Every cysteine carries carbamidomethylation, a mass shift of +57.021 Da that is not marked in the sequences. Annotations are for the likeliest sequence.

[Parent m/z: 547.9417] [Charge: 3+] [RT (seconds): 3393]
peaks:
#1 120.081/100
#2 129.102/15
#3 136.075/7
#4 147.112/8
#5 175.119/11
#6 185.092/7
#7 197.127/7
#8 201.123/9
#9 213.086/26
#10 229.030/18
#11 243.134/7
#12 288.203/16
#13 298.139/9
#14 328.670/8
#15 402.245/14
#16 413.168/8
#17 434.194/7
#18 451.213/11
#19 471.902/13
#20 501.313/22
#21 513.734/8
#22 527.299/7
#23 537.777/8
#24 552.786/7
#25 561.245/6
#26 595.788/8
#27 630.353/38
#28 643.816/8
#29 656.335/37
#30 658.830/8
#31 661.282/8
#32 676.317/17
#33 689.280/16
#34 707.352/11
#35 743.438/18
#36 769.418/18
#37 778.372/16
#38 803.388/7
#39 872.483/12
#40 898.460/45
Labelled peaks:
| m/z | ion |
|---|---|
| 136.075 | imm. Y |
| 175.119 | y1 |
| 201.123 | a2 |
| 288.203 | y2 |
| 471.902 | y12(3+) |
| 552.786 | y9(2+) |
| 658.830 | y11(2+) |
| 707.352 | y12(2+) |
| 778.372 | y6 |
Shortlist:
#1 IDPPDPTKPDYDIR (confidence 90%)
Modified residues: none
Molecular formula: C73H112N18O25
Precursor mass error: -0.8 ppm
Intensity explained: 16%
From protein: Dual specificity mitogen-activated protein kinase kinase 7 (MAP2K7, O14733)
Order taken from the database: I1-D2, P4-D5, P6-K8, P9-D12
Apparently also in the isolation window: IRQEEIEIEVVQR (3+), giving y3 402.245, y4 501.313, y5 630.353, b5 656.335, y6 743.438, b6 769.418, y7 872.483, b7 898.460

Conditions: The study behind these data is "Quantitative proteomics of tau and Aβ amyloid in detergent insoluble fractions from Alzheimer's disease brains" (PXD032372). The material is from Homo sapiens. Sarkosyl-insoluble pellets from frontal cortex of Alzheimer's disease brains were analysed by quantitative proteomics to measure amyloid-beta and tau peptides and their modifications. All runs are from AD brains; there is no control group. Proteolysis was carried out with trypsin. Fragmentation was carried out by HCD, with Orbitrap Eclipse as the instrument.